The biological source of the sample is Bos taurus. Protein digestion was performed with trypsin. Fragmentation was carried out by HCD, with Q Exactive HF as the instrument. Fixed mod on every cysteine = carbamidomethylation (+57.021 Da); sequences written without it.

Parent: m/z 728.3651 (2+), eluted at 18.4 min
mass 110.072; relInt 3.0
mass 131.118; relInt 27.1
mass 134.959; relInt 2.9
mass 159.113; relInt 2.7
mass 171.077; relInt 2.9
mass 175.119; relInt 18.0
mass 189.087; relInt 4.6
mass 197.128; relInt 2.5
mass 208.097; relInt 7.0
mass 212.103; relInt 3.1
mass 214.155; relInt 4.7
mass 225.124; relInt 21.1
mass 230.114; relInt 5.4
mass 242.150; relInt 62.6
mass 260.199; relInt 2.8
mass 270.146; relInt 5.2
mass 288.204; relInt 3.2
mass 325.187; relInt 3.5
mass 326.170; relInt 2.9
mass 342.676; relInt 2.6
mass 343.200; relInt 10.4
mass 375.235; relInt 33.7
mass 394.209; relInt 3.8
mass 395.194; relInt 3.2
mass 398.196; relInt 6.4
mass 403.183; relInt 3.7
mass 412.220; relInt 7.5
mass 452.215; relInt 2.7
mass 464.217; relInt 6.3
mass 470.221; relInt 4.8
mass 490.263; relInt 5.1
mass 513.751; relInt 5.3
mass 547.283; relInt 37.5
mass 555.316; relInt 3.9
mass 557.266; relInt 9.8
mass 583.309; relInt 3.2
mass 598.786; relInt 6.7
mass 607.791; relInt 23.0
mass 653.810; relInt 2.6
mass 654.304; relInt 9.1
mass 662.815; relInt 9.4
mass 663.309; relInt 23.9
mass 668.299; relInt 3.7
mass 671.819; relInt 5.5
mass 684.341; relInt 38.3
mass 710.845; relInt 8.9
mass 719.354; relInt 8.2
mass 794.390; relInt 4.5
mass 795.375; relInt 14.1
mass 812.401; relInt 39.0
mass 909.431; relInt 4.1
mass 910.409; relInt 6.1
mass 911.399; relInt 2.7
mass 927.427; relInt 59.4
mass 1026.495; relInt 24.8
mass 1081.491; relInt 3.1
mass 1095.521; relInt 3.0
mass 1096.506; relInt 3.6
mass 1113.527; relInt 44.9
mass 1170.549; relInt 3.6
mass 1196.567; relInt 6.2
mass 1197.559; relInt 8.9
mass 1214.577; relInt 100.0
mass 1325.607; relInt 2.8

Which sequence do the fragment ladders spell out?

At charge 2+, a precursor m/z of 728.3651 gives a neutral mass of 1454.716 Da.

y-ion ladder, read starting at the C-terminus, from H2O plus a proton (19.018):
y1 175.119: +156.101 = R
y2 288.204: +113.085 = L/I
y3 375.235: +87.031 = S
y4 490.263: +115.028 = D
y5 547.283: +57.020 = G
y6 684.341: +137.058 = H
y7 812.401: +128.060 = Q
y8 927.427: +115.026 = D
y9 1026.495: +99.068 = V
y10 1113.527: +87.032 = S
y11 1214.577: +101.050 = T
End of the y ladder to MH+: 241.15 = a gap (could be L/I + Q, in either order)

b-ion ladder, read starting at the N-terminus, from a single proton (1.007):
b2 242.150: +241.143 = a gap (could be L/I + Q, in either order)
b3 343.200: +101.050 = T
b 1081.491: +738.291 = unidentified residues
Step from the final b ion to the whole peptide (MH+ - H2O): 356.22 = unidentified residues

Putting the steps together: [gap 241.143]TSVDQHGDSLR. This is not a full sequence. I and L are not distinguished.

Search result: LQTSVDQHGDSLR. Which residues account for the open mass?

LQ weighs 241.143, for the gap of 241.143.
The peptide's calculated mass is 1454.711 Da.

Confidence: 99%
Labelled peaks:
175.119  y1+ +R
288.204  y2+ +L
375.235  y3+ +S
490.263  y4+ +D
547.283  y5+ +G
684.341  y6+ +H
342.676  y6++
812.401  y7+ +Q
927.427  y8+ +D
464.217  y8++
1026.495  y9+ +V
513.751  y9++
1113.527  y10+ +S
557.266  y10++
1214.577  y11+ +T
607.791  y11++
671.819  y12++ +Q
242.150  b2+ +LQ
343.200  b3+ +T
1081.491  b10+
794.390  y7-H2O+
795.375  y7-NH3+
910.409  y8-NH3+
1095.521  y10-H2O+
1096.506  y10-NH3+
1196.567  y11-H2O+
1197.559  y11-NH3+
598.786  y11-H2O++
1325.607  y12-NH3+
662.815  y12-H2O++
663.309  y12-NH3++
225.124  b2-NH3+
325.187  b3-H2O+
326.170  b3-NH3+
412.220  b4-H2O+
214.155  a2+
719.354  precursor-H2O++
171.077  int(TS-H2O)
189.087  int(TS)
212.103  int(QT-H2O)
230.114  int(QT)
403.183  int(TSVD)
110.072  H immonium